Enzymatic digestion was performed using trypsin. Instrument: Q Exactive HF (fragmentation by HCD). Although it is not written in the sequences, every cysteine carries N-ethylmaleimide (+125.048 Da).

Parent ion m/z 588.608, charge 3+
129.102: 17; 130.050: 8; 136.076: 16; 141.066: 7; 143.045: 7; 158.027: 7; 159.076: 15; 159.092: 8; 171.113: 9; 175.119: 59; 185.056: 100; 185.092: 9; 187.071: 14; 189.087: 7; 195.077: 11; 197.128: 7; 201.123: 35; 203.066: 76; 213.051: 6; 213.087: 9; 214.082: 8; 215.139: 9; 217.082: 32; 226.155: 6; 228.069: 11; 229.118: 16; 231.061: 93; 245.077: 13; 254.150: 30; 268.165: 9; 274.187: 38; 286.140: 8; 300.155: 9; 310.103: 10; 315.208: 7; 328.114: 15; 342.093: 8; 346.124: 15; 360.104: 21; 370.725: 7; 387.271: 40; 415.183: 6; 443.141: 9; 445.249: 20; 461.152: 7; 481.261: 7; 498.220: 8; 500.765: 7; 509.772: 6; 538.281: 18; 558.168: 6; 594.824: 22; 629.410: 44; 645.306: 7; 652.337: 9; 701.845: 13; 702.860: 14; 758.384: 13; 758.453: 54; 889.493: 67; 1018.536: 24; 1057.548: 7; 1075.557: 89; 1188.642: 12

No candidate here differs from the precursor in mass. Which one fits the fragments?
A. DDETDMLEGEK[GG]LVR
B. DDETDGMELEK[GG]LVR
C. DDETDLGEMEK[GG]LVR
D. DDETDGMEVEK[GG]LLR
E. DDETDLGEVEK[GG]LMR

Pick C, DDETDLGEMEK[GG]LVR. Matched fragment ions of the b and y series: 13 for A, 13 for B, 19 for C, 8 for D and 14 for E.

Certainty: 99%
Identified fragments:
231.061  b2
1075.557  y8
203.066  a2
889.493  y6
175.119  y1
758.453  y5
629.410  y4
387.271  y3
274.187  y2
201.123  int DL-CO
217.082  int TD
1018.536  y7
594.824  y9++
360.104  b3
445.249  y6++
538.281  y8++
229.118  int DL
328.114  int DET-H2O
346.124  int DET
159.076  int GE-CO
187.071  int GE
702.860  y11++
245.077  int DE
758.384  y12-H2O++
1188.642  y9
652.337  y10++
171.113  int LG
443.141  b4-H2O
300.155  int LGE
342.093  b3-H2O
286.140  int DLG
461.152  b4
370.725  y5-H2O++
500.765  y7-H2O++
1057.548  y8-H2O
315.208  y4++
189.087  int TD-CO
509.772  y7++
213.051  b2-H2O
558.168  b5-H2O
415.183  int DLGE